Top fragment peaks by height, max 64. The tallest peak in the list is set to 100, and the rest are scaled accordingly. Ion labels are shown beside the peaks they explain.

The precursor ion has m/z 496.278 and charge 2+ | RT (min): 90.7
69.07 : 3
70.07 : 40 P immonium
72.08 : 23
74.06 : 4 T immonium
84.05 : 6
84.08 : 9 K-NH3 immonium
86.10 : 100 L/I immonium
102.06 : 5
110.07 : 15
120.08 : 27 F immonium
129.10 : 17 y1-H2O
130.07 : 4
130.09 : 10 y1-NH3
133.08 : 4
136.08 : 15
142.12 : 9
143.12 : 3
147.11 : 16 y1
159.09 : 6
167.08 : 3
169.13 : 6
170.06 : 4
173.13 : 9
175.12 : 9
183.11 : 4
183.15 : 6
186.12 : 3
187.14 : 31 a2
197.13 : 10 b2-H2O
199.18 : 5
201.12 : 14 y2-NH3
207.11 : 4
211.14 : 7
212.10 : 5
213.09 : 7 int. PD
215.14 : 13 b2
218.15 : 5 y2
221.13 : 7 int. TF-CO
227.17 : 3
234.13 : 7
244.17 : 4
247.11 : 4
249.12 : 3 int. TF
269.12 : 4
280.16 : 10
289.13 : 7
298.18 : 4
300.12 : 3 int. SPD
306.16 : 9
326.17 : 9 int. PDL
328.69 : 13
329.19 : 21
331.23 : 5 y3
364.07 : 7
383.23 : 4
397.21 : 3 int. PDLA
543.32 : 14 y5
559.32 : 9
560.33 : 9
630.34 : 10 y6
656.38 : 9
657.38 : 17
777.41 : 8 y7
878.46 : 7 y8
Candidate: ITFSPDLAK
How sure: firm, 99%
PTMs: none; Bonds covered: 7 of 8; From protein: DNA topoisomerase 2 top-2 (top-2, Q23670); Protein's organism: Caenorhabditis elegans

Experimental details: The study covers Caenorhabditis elegans and Homo sapiens. Cleavage enzyme: trypsin. For these measurements the instrument was Q Exactive HF and fragmentation was done by HCD.